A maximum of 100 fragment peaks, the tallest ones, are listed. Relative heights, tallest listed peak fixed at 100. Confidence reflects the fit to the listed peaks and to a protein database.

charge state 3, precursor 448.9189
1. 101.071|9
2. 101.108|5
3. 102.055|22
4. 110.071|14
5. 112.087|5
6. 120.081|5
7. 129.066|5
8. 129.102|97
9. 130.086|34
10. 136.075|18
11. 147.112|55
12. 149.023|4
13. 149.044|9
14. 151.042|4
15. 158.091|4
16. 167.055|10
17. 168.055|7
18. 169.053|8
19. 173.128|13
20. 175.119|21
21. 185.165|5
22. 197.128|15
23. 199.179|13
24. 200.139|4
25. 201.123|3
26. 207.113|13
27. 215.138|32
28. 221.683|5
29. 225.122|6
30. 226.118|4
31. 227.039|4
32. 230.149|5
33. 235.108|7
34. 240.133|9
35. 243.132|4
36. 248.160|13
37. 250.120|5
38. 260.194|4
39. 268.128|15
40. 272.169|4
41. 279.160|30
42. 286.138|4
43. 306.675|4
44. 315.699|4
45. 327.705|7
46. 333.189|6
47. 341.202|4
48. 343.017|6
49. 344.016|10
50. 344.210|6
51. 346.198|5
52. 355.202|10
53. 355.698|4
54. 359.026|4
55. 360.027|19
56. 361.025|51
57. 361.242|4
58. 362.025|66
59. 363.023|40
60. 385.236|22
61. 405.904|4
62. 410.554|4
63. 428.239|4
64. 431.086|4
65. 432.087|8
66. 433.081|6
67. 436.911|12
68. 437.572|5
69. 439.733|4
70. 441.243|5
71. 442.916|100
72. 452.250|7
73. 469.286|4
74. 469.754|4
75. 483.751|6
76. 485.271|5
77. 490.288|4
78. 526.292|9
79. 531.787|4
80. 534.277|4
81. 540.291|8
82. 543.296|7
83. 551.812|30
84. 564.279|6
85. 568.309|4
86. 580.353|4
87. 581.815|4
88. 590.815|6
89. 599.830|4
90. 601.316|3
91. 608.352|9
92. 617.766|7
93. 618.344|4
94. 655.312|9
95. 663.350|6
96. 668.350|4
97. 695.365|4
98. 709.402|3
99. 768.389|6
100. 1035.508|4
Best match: ELARKEQELTK
Estimated confidence: 0.99
Formula: C57H101N17O20
Mass error: -4.5 ppm
Matched intensity: 43%
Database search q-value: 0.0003
Source protein: Golgin subfamily A member 4 (GOLGA4, Q13439)
Neutral mass: 1343.735 Da
Residues the ladder does not order: A3-E6
Identified fragments: 147.112 = y_1, 248.160 = y_2, 361.242 = y_3, 490.288 = y_4, 618.344 = y_5, 551.812 = y_9^2, 608.352 = y_10^2, 405.904 = y_10^3, 243.132 = b_2, 428.239 = b_7^2, 599.830 = b_10^2, 129.102 = y_1-H2O, 130.086 = y_1-NH3, 230.149 = y_2-H2O, 601.316 = y_5-NH3, 543.296 = y_9-NH3^2, 225.122 = b_2-H2O, 580.353 = b_5-H2O, 709.402 = b_6-H2O, 355.202 = b_6-H2O^2, 355.698 = b_6-NH3^2, 483.751 = b_8-H2O^2, 540.291 = b_9-H2O^2, 590.815 = b_10-H2O^2, 102.055 = a_1, 215.138 = a_2, 442.916 = precursor-H2O^3, 101.071 = Imm-Q, 101.108 = Imm-K, 112.087 = Imm-R-NH3

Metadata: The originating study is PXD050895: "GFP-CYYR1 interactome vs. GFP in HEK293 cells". The sample was taken from Homo sapiens. Recorded for this sample: strain: HEK293; material: cell lysate; extract: GFP-Trap affinity pull-down. Digested with trypsin. Spectra were acquired by HCD fragmentation; the instrument was Q Exactive HF-X.